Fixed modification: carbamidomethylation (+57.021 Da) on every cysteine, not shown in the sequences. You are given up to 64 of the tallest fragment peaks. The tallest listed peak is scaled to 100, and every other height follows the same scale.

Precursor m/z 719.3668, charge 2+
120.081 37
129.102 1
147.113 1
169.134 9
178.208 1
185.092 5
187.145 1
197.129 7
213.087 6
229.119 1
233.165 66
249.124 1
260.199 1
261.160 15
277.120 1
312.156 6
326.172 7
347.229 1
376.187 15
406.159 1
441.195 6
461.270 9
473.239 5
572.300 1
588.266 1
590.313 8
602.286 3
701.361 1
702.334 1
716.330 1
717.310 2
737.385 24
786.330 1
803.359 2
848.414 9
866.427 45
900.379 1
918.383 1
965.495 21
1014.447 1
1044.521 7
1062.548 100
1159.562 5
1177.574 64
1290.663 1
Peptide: FIDPVEFENSLK
Est. probability: 99%
Modifications: none
Formula: C67H100N14O21
Calculated mass: 1436.7187 Da
Intensity explained: 96%
Backbone bonds with an ion: 11 of 11
Protein: Paraplegin (LOC113504325, A0A7E5WNR7)
Observed mass: 1436.719 Da
What each peak is: y1 at 147.113 | y2 at 260.199 | y3 at 347.229 | y4 at 461.270 | y5 at 590.313 | y6 at 737.385 | y7 at 866.427 | y8 at 965.495 | y9 at 1062.548 | y10 at 1177.574 | y11 at 1290.663 | b2 at 261.160 | b3 at 376.187 | b4 at 473.239 | b7 at 848.414 | y1-H2O at 129.102 | y10-H2O at 1159.562 | a2 at 233.165 | int(PV-CO) at 169.134 | int(DP-CO) at 185.092 | int(PV) at 197.129 | int(DP) at 213.087 | int(ID) at 229.119 | int(EF-CO) at 249.124 | int(EF) at 277.120 | int(DPV) at 312.156 | int(IDP) at 326.172 | int(EFE) at 406.159 | int(DPVE) at 441.195 | int(PVEFE) at 602.286 | int(PVEFEN) at 716.330 | imm. F at 120.081

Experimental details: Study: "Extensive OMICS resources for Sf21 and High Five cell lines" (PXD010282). The study's record names Spodoptera frugiperda and Trichoplusia ni. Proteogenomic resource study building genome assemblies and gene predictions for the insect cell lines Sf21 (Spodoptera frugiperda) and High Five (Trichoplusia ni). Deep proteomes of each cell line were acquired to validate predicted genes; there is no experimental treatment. Conditions of this sample: strain: High Five; material: cells; extract: tryptic peptides, high pH reversed-phase prefractionated; method: MaxQuant Andromeda peak list, HCD FTMS. Enzyme used for proteolysis: trypsin. The peak lists were processed by MaxQuant, which moves fragments of known charge to their 1+ m/z.